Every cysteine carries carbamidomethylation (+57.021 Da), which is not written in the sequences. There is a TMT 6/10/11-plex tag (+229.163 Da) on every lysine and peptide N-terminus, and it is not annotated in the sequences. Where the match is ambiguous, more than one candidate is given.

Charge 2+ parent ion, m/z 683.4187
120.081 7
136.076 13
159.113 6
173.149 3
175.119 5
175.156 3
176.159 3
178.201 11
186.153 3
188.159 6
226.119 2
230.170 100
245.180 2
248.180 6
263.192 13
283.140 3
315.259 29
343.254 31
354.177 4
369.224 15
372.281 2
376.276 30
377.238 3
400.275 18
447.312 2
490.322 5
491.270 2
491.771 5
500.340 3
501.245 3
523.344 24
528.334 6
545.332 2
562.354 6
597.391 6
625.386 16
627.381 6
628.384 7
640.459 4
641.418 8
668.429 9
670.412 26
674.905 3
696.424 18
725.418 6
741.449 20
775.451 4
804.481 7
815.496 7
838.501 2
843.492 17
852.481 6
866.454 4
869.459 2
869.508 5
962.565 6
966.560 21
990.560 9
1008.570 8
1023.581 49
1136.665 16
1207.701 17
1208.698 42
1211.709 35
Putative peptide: LGPQAFFK (confidence 99%)
Precursor error: +0.5 ppm; Matched intensity: 61%; Bond coverage: 7 of 7; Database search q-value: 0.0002; Source protein: Mitochondrial dicarboxylate carrier (Slc25a10, Q9QZD8); Location: 246-253; Organism: Mus musculus
Labelled peaks:
120.08 → imm(F)
226.12 → PQ internal
230.17 → cleaved tag
283.14 → GPQ internal
315.26 → a1
343.25 → b1
354.18 → GPQA internal
372.28 → a2
376.28 → y1
400.28 → b2
523.34 → y2
597.39 → a4
625.39 → b4
668.43 → a5
670.41 → y3
674.91 → p-NH3++
696.42 → b5
741.45 → y4
815.50 → a6
843.49 → b6
852.48 → y5-NH3
869.51 → y5
962.57 → a7
966.56 → y6
990.56 → b7
1023.58 → y7

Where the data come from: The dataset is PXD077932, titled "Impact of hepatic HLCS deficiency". Species: Mus musculus. Sample conditions: run type: fraction series; material: liver; genotype: Hlcs floxed; time: 24 h fasted; tmt mix: eGFP-injected control and iCre-injected Hlcs liver knockout; fraction: 24. Cleavage enzyme: trypsin. Instrument = Orbitrap Fusion Lumos; fragmentation = HCD.